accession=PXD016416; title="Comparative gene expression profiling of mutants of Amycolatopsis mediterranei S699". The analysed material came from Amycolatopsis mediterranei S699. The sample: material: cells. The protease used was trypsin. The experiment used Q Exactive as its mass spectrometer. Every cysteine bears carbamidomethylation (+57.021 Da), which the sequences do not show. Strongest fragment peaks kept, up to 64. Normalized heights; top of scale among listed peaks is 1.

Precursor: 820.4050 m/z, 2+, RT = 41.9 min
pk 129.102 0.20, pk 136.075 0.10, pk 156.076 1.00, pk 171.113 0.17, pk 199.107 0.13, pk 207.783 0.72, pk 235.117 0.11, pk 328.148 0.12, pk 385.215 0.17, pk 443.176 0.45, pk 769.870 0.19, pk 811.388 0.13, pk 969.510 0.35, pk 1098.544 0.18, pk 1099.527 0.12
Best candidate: TPEDVEGWELVTKH (99%)
Modified residues: none; Calculated monoisotopic mass: 1638.7890 Da; Error: +4.0 ppm; From protein: citrate synthase (unknown stereospecificity) (RAM_43385, A0A9R0UDN2); Protein's organism: Amycolatopsis mediterranei; Measured neutral mass: 1638.795 Da; Stretches of unproven order: G7-V11, T12-K13
Explained peaks: 156.076 y1; 385.215 y3; 969.510 y8; 1098.544 y9; 769.870 y13^2+; 199.107 b2; 328.148 b3; 443.176 b4; 171.113 a2; 811.388 p-18^2+